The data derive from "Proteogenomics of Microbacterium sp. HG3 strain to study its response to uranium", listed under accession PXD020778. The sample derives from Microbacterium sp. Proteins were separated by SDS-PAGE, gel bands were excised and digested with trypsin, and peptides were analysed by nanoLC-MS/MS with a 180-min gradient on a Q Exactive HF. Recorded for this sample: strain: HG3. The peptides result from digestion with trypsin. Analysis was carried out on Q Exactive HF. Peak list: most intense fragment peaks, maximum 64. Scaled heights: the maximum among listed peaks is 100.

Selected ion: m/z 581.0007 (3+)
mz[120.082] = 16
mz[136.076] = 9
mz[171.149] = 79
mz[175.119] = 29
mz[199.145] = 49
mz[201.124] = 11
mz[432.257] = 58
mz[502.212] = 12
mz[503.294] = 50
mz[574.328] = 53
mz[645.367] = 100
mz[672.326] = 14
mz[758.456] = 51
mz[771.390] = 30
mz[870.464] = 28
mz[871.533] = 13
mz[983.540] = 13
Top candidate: VVSGELDAVILAAAGLSR (prob. 99%)
Calculated mass: 1739.9781 Da; Precursor error: +1.2 ppm; Bonds covered: 9 of 17; Neutral mass: 1739.980 Da; Residues whose order the peaks leave open: S3-A8, G15-S17
Peak identities:
171.15  a2
175.12  y1
199.15  b2
201.12  internal LS
432.26  y4
503.29  y5
574.33  y6
645.37  y7
758.46  y8
771.39  b8
870.46  b9
871.53  y9
983.54  b10